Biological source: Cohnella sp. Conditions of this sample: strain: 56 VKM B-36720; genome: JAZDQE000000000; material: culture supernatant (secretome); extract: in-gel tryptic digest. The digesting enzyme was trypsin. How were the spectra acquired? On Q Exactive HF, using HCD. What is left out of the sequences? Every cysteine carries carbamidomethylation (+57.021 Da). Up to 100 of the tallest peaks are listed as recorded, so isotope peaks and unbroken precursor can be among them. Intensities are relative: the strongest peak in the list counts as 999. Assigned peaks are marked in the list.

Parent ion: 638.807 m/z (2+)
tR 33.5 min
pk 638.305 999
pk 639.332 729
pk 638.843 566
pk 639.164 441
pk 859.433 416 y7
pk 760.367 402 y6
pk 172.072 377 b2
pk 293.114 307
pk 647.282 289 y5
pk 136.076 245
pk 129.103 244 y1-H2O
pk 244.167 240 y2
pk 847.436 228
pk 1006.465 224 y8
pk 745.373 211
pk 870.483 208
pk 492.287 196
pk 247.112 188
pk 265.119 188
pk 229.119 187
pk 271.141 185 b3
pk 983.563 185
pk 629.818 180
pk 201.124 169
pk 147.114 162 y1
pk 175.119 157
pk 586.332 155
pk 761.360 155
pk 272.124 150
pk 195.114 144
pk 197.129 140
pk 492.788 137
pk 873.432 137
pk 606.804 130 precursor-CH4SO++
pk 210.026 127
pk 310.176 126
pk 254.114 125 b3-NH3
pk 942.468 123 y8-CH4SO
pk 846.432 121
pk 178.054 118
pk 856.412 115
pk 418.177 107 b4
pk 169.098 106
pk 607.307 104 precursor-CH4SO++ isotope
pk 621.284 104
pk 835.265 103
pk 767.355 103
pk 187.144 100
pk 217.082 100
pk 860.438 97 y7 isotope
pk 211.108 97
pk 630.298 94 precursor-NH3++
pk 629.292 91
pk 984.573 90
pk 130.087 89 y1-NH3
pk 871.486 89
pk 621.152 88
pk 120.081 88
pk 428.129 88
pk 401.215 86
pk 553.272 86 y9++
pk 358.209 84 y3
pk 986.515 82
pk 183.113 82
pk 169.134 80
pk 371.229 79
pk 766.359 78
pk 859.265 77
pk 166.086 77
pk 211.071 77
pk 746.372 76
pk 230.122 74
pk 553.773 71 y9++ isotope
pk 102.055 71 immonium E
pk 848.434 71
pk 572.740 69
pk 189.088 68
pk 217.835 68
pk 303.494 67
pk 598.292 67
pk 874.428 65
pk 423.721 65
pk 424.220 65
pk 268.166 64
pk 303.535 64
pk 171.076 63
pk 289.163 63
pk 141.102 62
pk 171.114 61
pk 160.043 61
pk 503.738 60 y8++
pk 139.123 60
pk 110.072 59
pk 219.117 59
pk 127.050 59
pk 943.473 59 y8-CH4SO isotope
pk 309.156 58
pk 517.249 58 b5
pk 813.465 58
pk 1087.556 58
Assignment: GNVM[+15.9949]VICENPK [99%]
Modifications: oxidation on M4
Chemical formula: C52H89N15O18S2
Explained intensity: 27%
Backbone bonds with an ion: 8 of 10
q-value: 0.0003
Neutral mass: 1275.599 Da
Order taken from the database: G1-N2, C7-E8